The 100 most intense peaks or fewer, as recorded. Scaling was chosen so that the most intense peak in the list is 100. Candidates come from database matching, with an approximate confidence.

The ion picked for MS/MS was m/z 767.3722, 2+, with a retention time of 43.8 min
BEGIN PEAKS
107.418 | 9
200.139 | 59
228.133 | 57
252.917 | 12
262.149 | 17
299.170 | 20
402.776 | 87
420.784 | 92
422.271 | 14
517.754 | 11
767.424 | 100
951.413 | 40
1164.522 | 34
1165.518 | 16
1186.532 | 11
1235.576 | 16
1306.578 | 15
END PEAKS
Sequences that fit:
#1 NIAAGGVSMNELDSR (90%)
Formula: C61H104N20O24S; Monoisotopic mass: 1532.7253 Da; Precursor error: +3.0 ppm; Intensity explained: 42%; Backbone bonds with an ion: 5 of 14; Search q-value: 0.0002; Protein: MAU2 chromatid cohesion factor homolog (SCC4, P40090); Location: 342-356; Organism: Saccharomyces cerevisiae; Observed mass: 1532.730 Da
Matched peaks: 200.139 = a2, 228.133 = b2, 951.413 = y8, 1164.522 = y11, 299.170 = b3, 262.149 = y2, 1165.518 = y11 iso1, 1235.576 = y12

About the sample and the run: The biological material was derived from Saccharomyces cerevisiae. Recorded for this sample: strain: BY4741; material: cells; genotype: NAT3-protein A tagged; treatment: bait Nat3p (NatB); extract: IgG affinity purification of translating ribosomes (sel-TRAP). Protein digestion was performed with trypsin. For these measurements the instrument was Q Exactive and fragmentation was done by HCD.